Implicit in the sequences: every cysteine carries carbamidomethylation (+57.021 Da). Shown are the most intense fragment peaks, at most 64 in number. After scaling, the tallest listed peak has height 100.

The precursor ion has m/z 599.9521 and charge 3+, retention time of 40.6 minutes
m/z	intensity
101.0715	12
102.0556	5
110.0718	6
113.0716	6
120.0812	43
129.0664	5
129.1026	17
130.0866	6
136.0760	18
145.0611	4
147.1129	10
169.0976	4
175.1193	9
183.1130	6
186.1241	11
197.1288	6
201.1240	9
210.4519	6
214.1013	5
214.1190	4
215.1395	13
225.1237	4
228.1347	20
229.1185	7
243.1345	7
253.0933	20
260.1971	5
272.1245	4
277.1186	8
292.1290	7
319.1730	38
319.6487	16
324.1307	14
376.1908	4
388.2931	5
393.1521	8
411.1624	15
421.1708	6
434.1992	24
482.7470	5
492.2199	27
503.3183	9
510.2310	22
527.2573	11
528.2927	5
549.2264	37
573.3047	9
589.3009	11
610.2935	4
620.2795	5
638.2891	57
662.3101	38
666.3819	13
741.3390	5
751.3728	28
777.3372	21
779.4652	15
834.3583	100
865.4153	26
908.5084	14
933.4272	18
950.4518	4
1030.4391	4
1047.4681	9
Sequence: DHASVQLNVGDIDDSGR
Chance of being right: 99%
Mods: none
Formula: C72H116N24O30
Calculated monoisotopic mass: 1796.8289 Da
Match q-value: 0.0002
Protein: 40S ribosomal protein S21 (LOC116293629, A0A6P8HPF4)
Position in protein: 28-44
Assigned peaks: 175.1193 (y1), 319.1730 (y3), 434.1992 (y4), 549.2264 (y5), 662.3101 (y6), 777.3372 (y7), 834.3583 (y8), 933.4272 (y9), 1047.4681 (y10), 253.0933 (b2), 324.1307 (b3), 411.1624 (b4), 510.2310 (b5), 638.2891 (b6), 319.6487 (b6++), 751.3728 (b7), 376.1908 (b7++), 865.4153 (b8), 482.7470 (b9++), 1030.4391 (y10-NH3), 393.1521 (b4-H2O), 492.2199 (b5-H2O), 620.2795 (b6-H2O), 610.2935 (a6), 145.0611 (int. SG), 186.1241 (int. NV-CO), 201.1240 (int. DI-CO), 214.1190 (int. NV), 228.1347 (int. VQ), 229.1185 (int. DI), 272.1245 (int. VGD), 101.0715 (imm Q), 110.0718 (imm H)

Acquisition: This one is from Actinia fragacea. The sample: extract: SDT buffer protein extract, trypsin digest. Cleaved with trypsin. MS/MS on Q Exactive HF, fragmentation by HCD.